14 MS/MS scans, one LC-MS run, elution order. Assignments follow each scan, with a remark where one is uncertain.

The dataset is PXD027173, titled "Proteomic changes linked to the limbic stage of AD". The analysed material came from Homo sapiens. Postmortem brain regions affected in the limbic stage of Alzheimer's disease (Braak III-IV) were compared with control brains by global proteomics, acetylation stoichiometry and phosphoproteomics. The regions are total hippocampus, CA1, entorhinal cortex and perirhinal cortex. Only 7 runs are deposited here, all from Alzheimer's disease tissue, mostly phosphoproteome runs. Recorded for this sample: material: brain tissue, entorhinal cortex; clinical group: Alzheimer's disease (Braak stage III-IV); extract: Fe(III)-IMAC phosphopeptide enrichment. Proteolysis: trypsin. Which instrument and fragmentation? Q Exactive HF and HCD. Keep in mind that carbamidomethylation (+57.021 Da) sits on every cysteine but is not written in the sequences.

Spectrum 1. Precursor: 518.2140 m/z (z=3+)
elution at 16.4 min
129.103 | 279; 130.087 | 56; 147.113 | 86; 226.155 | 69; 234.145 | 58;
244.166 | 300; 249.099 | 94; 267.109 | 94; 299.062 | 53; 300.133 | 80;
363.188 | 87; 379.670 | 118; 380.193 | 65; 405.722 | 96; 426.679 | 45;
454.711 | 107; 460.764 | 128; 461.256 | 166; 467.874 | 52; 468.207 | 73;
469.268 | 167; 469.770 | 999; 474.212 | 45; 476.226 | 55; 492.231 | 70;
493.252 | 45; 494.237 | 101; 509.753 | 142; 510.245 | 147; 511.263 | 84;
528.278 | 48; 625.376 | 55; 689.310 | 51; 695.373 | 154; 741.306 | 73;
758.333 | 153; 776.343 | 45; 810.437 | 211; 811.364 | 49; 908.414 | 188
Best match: EHLNQGSS(ph)QETDK
Confidence in the match: likely, 70%
Close rivals: EHLNQGS(ph)SQETDK - long shot, 30%
The site of the modification is ambiguous.
Peak annotations under the best match:
  129.103 y1-H2O
  130.087 y1-NH3
  147.113 y1
  249.099 b2-H2O
  267.109 b2
  363.188 y3
  380.193 b3
  476.226 b4-H2O
  492.231 y4
  494.237 b4
  689.310 y6-H3PO4
  776.343 y7-H3PO4

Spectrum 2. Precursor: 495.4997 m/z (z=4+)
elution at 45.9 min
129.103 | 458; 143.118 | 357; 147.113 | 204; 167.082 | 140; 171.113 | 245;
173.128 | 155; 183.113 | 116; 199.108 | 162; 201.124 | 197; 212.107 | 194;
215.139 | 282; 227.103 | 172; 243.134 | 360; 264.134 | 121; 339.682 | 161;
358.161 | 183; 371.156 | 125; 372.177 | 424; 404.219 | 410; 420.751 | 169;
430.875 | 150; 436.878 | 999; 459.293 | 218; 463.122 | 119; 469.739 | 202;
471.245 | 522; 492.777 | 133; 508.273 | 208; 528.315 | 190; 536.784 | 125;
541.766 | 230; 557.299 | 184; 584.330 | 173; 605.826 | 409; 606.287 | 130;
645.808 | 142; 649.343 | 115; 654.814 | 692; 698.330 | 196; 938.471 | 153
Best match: IEEVLSPEGSPSKS(ph)PSKK
Confidence in the match: very likely, 95%
Close rivals: nothing close
Error: +1.9 ppm
Bonds covered: 10 of 17
Order not shown by the fragments: I1-E2, G9-S10, P11-S14, P15-K17
Peak annotations:
  129.103 y1-H2O
  147.113 y1
  173.128 int(LS-CO)
  183.113 int(LS-H2O)
  199.108 int(PE-CO)
  201.124 int(LS)
  215.139 a2
  227.103 int(PE)
  243.134 b2
  358.161 int(EEV)
  371.156 int(SPEG)
  372.177 b3
  420.751 y8-H3PO4^2
  436.878 y12^3
  459.293 y4
  469.739 y8^2
  471.245 b4
  492.777 y10-H3PO4^2
  528.315 y5-H3PO4
  541.766 y10^2
  557.299 y11-H3PO4^2
  584.330 b5
  605.826 y12-H3PO4^2
  606.287 y11^2
  645.808 y12-H2O^2
  649.343 y13-H3PO4^2
  654.814 y12^2
  698.330 y13^2
  938.471 y8

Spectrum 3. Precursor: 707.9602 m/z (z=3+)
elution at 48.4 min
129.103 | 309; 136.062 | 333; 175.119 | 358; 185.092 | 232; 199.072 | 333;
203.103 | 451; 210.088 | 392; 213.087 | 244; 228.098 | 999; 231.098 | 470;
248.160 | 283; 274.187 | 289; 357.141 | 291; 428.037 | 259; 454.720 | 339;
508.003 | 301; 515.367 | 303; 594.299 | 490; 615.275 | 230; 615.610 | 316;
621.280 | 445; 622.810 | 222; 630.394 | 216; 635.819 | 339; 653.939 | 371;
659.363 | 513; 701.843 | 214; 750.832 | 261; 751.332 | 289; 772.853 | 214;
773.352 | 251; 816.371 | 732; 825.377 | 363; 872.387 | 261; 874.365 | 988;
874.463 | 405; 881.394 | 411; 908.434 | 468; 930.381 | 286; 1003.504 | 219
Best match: GSTESCNTT(ph)TEDEDLKVR
Confidence in the match: toss-up, 60%
Close rivals: GSTESCNTTT(ph)EDEDLKVR - long shot, 30%; GSTESCNT(ph)TTEDEDLKVR - long shot, 5%
The site of the modification is ambiguous.
Peak annotations under the best match:
  175.119 y1
  228.098 b3-H2O
  274.187 y2
  357.141 b4-H2O
  515.367 y4
  594.299 y10-H3PO4^2
  630.394 y5
  701.843 y12-H3PO4^2
  750.832 y12^2
  751.332 y12^2 isotope
  825.377 y14-H3PO4^2
  874.365 y14^2
  874.463 y7
  930.381 y15-NH3^2
  1003.504 y8

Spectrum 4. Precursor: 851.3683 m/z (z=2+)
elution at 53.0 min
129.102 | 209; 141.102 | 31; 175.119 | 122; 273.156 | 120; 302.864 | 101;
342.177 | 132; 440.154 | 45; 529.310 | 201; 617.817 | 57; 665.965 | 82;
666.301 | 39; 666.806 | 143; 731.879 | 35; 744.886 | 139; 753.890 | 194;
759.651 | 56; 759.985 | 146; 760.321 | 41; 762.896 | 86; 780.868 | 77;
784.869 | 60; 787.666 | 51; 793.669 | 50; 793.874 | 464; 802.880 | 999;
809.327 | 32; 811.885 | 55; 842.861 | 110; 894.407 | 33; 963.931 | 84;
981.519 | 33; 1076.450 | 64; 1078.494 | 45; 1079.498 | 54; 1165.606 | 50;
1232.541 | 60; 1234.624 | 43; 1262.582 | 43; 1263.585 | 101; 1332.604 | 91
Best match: SGKS(ph)PSPSPTS(ph)PGSLR
Confidence in the match: likely, 80%
Close rivals: SGKS(ph)PSPSPT(ph)SPGSLR - long shot, 5%
The site of the modification is ambiguous.
Peak annotations under the best match:
  175.119 y1
  273.156 b3
  342.177 b4-H3PO4
  440.154 b4
  529.310 y5
  666.301 y13-H3PO4^2
  894.407 y8
  1078.494 y10
  1079.498 y10 isotope
  1262.582 y12

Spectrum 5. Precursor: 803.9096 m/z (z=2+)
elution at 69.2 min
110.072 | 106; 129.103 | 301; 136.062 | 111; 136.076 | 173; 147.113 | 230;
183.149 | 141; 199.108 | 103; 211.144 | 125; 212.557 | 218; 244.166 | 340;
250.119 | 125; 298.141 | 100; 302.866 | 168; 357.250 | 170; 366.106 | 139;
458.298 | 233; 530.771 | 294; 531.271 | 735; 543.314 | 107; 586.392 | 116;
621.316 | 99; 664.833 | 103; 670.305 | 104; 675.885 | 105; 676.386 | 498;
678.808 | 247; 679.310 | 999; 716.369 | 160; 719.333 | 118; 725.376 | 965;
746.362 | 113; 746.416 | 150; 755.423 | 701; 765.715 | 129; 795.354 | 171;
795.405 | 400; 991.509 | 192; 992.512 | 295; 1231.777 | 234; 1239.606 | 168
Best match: ASPLSSDS(ph)PVKTPIK
Confidence in the match: long shot, 35%
Close rivals: ASPLSS(ph)DSPVKTPIK - long shot, 30%; ASPLS(ph)SDSPVKTPIK - long shot, 20%
The site of the modification is ambiguous.
Peak annotations under the best match:
  129.103 y1-H2O
  147.113 y1
  357.250 y3
  458.298 y4
  586.392 y5
  675.885 y13-H3PO4^2
  716.369 y13-NH3^2
  795.405 prec-NH3^2

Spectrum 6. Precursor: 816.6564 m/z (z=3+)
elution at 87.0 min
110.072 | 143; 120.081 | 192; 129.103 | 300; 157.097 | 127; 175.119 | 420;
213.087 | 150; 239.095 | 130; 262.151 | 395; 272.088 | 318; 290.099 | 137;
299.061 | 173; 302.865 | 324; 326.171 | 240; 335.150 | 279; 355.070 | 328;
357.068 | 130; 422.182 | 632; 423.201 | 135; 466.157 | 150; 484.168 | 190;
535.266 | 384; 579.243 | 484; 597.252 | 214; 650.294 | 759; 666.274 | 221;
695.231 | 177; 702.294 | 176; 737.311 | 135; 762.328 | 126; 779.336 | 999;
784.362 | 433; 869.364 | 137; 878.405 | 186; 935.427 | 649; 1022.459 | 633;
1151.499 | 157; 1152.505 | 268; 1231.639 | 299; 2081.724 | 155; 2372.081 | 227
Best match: SSDPDLSANS(ph)DQESGVEDLSCR
Confidence in the match: likely, 80%
Close rivals: SS(ph)DPDLSANSDQESGVEDLSCR - long shot, 5%; SSDPDLS(ph)ANSDQESGVEDLSCR - long shot, 5%
The site of the modification is ambiguous.
Peak annotations under the best match:
  129.103 int(GV-CO)
  157.097 int(GV)
  175.119 y1
  213.087 int(DP)
  272.088 b3-H2O
  290.099 b3
  326.171 int(PDL)
  335.150 y2
  422.182 y3
  484.168 b5-H2O
  535.266 y4
  597.252 b6-H2O
  650.294 y5
  702.294 b7
  779.336 y6
  869.364 b9-H2O
  878.405 y7
  935.427 y8
  1022.459 y9
  1151.499 y10

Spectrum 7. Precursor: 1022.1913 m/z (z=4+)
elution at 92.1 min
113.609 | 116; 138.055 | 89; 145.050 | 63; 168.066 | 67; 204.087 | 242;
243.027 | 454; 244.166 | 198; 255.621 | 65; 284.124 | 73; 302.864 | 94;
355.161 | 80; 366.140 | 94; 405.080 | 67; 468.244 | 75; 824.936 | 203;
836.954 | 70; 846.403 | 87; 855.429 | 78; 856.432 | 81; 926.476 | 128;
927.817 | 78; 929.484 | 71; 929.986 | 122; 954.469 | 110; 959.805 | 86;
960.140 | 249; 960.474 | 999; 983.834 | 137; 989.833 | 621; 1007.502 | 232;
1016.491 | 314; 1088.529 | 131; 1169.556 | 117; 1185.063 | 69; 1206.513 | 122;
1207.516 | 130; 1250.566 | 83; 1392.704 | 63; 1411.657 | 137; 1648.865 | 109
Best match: EPAPPNGS(ph)AAEPPTEAASREENQAGPEATTSDPQDLDMK
Confidence in the match: long shot, 25%
Close rivals: EPAPPNGSAAEPPTEAAS(ph)REENQAGPEATTSDPQDLDMK - long shot, 15%; EPAPPNGSAAEPPTEAASREENQAGPEATTS(ph)DPQDLDMK - long shot, 5%; EPAPPNGSAAEPPT(ph)EAASREENQAGPEATTSDPQDLDMK - long shot, 5%
The site of the modification is ambiguous.
Peak annotations under the best match:
  846.403 y7
  1250.566 y11

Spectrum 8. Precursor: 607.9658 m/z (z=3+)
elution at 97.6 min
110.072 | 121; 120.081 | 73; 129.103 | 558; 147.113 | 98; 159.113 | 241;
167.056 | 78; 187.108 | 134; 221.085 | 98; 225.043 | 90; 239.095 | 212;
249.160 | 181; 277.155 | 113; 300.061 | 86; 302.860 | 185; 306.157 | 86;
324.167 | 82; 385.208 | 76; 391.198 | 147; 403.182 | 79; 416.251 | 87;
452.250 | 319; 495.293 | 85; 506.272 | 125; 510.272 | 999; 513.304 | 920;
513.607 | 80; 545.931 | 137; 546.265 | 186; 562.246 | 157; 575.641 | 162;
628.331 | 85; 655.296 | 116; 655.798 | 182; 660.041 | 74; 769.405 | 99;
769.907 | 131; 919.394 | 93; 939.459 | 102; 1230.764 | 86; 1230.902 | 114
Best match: SVHS(ph)LISDFKDPPTAK
Confidence in the match: likely, 70%
Close rivals: SVHSLIS(ph)DFKDPPTAK - long shot, 30%
The site of the modification is ambiguous.
Peak annotations under the best match:
  110.072 immonium H
  120.081 immonium F
  129.103 y1-H2O
  147.113 y1
  159.113 a2
  187.108 b2
  306.157 b3-H2O
  324.167 b3
  391.198 int(DFK)
  416.251 y4
  452.250 y8^2
  495.293 y5-H2O
  506.272 b5-H3PO4
  513.304 y5
  545.931 y14^3
  546.265 y14^3 isotope
  628.331 y6
  655.296 b11^2
  655.798 b11^2 isotope
  769.405 y14-H3PO4^2
  769.907 y14-H3PO4^2 isotope
  919.394 b8

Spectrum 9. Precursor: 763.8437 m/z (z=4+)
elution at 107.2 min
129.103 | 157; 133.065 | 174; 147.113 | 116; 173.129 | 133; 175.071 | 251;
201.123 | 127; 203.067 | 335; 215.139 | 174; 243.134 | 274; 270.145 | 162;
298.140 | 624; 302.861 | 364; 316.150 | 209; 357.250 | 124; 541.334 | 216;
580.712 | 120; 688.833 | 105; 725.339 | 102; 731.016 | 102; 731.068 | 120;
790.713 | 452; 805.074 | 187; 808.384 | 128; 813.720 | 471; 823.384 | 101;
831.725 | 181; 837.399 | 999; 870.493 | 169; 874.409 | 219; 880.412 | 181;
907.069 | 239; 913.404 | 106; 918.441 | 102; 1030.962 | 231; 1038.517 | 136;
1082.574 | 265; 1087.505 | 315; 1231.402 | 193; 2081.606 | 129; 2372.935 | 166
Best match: DSLEAS(ph)PVLEDNSSHKT(ph)PDSLEPSPLK
Confidence in the match: likely, 70%
Close rivals: DSLEAS(ph)PVLEDNSS(ph)HKTPDSLEPSPLK - long shot, 10%; DSLEAS(ph)PVLEDNS(ph)SHKTPDSLEPSPLK - long shot, 10%
The site of the modification is ambiguous.
Peak annotations under the best match:
  129.103 y1-H2O
  147.113 y1
  173.129 int(SL-CO)
  175.071 a2
  201.123 int(SL)
  203.067 b2
  215.139 int(LE-CO)
  243.134 int(LE)
  298.140 b3-H2O
  316.150 b3
  357.250 y3
  541.334 y5
  725.339 y19^3
  790.713 y21^3
  808.384 y14^2
  870.493 y8
  1030.962 y18^2
  1038.517 y19-H3PO4^2
  1082.574 y10
  1087.505 y19^2

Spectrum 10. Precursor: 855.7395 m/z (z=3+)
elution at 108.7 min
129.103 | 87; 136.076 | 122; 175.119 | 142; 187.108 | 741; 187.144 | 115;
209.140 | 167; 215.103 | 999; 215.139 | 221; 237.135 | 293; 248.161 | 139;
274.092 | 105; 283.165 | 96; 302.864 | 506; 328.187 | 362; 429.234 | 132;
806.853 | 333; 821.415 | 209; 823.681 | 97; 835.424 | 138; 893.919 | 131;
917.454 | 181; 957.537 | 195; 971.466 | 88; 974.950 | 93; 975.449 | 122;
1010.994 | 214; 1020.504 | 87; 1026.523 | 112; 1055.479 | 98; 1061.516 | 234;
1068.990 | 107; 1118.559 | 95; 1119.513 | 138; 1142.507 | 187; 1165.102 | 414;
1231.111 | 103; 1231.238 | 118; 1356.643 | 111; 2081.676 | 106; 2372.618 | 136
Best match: DVLTSTYGATAETLSTS(ph)TTTHVTK
Confidence in the match: long shot, 25%
Close rivals: DVLTSTYGATAETLSTSTTT(ph)HVTK - long shot, 20%; DVLTSTYGATAETLSTSTT(ph)THVTK - long shot, 20%; DVLTSTYGATAETLSTST(ph)TTHVTK - long shot, 15%
The site of the modification is ambiguous.
Peak annotations under the best match:
  129.103 y1-H2O
  136.076 immonium Y
  187.108 a2
  215.103 b2
  248.161 y2
  328.187 b3
  429.234 b4
  974.950 y18^2
  975.449 y18^2 isotope
  1055.479 y9
  1068.990 y20^2
  1119.513 y21^2
  1142.507 y10
  1356.643 y12

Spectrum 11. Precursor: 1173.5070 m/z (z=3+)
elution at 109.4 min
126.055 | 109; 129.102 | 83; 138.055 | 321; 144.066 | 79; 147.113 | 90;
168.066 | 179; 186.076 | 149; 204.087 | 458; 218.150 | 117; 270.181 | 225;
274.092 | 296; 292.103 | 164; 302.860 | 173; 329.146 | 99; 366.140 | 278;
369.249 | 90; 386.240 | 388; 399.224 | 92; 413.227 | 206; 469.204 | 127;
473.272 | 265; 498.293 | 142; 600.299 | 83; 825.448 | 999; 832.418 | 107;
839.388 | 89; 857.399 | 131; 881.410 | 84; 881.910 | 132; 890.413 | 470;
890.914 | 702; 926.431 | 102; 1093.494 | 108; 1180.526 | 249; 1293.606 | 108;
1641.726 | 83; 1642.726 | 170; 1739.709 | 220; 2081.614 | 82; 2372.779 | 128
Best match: VGIVEPSS(ph)ATSGDSDDAAPSGSGTLSST(ph)PPSASPAAK
Confidence in the match: long shot, 15%
Close rivals: VGIVEPS(ph)SATSGDSDDAAPSGSGTLSST(ph)PPSASPAAK - long shot, 10%; VGIVEPSSATS(ph)GDSDDAAPSGSGTLSST(ph)PPSASPAAK - long shot, 10%; VGIVEPSSATSGDS(ph)DDAAPSGSGTLSST(ph)PPSASPAAK - long shot, 10%
The site of the modification is ambiguous.
Peak annotations under the best match:
  129.102 a2
  147.113 y1
  218.150 y2
  270.181 b3
  329.146 int(PSGS)
  369.249 b4
  386.240 y4
  399.224 int(GIVE)
  413.227 y9^2
  473.272 y5
  498.293 b5
  825.448 y9
  881.410 y19-H2O^2
  881.910 y19-H2O^2 isotope
  890.413 y19^2
  890.914 y19^2 isotope
  1093.494 y11
  1180.526 y12
  1293.606 y13
  1641.726 b18-H3PO4
  1739.709 b18

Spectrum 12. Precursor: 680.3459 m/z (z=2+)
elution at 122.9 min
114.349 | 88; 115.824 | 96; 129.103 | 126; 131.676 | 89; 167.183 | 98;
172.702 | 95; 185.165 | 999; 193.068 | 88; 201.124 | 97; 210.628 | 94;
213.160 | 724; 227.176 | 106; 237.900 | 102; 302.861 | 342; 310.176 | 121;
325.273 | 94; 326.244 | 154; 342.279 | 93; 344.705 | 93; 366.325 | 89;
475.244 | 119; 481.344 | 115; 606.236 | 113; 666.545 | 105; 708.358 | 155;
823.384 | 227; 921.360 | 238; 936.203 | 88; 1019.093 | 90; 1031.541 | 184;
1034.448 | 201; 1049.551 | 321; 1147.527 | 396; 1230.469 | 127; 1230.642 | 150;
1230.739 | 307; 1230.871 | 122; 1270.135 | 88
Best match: IVLLDSS(ph)LEYK
Confidence in the match: toss-up, 60%
Close rivals: IVLLDS(ph)SLEYK - long shot, 35%
The site of the modification is ambiguous.
Peak annotations under the best match:
  129.103 y1-H2O
  185.165 a2
  213.160 b2
  227.176 int(LL)
  310.176 y2
  326.244 b3
  708.358 y6-H3PO4
  823.384 y7-H3PO4
  921.360 y7
  1034.448 y8
  1049.551 y9-H3PO4
  1147.527 y9

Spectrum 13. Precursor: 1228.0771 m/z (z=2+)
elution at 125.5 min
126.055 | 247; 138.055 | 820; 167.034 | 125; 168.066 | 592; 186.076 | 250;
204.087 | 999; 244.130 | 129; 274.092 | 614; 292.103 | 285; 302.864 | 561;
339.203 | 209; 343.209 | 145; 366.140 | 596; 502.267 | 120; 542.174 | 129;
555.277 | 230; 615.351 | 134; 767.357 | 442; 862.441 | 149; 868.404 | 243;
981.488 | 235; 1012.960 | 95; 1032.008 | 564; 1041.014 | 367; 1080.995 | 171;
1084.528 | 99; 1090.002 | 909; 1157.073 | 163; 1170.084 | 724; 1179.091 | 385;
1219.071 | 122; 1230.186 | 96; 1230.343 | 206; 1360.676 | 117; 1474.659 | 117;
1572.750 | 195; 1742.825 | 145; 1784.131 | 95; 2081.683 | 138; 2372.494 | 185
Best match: YLPGAITS(ph)PDEHILTPDSSFSK
Confidence in the match: likely, 70%
Close rivals: YLPGAIT(ph)SPDEHILTPDSSFSK - long shot, 20%
The site of the modification is ambiguous.
Peak annotations under the best match:
  339.203 int(LPGA)
  502.267 b5
  555.277 y5
  615.351 b6
  767.357 y7
  868.404 y8
  981.488 y9
  1012.960 y18^2
  1041.014 y20-H3PO4^2
  1080.995 y20-H2O^2
  1090.002 y20^2
  1179.091 prec-H3PO4^2
  1219.071 prec-H2O^2
  1360.676 y12
  1474.659 b13
  1572.750 y14
  1742.825 y16-H3PO4

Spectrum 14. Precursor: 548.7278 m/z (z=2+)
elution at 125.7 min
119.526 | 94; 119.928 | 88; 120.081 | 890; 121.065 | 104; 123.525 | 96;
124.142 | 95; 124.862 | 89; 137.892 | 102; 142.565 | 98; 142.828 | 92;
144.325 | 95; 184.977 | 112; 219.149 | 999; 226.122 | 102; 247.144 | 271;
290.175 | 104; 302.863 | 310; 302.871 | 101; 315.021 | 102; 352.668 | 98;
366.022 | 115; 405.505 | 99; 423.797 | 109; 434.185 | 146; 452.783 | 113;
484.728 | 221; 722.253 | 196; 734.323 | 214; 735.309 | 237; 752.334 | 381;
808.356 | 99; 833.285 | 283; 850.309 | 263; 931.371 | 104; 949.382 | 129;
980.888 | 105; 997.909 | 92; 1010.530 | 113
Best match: FVLS(ph)LDS(ph)R
Confidence in the match: very likely, 90%
Close rivals: nothing close
Error: +0.7 ppm
Bonds covered: 2 of 7
Order not shown by the fragments: L3-R8
Peak annotations:
  120.081 immonium F
  219.149 a2
  247.144 b2
  752.334 y6-H3PO4
  833.285 y6-NH3
  850.309 y6
  931.371 y7-H2O
  949.382 y7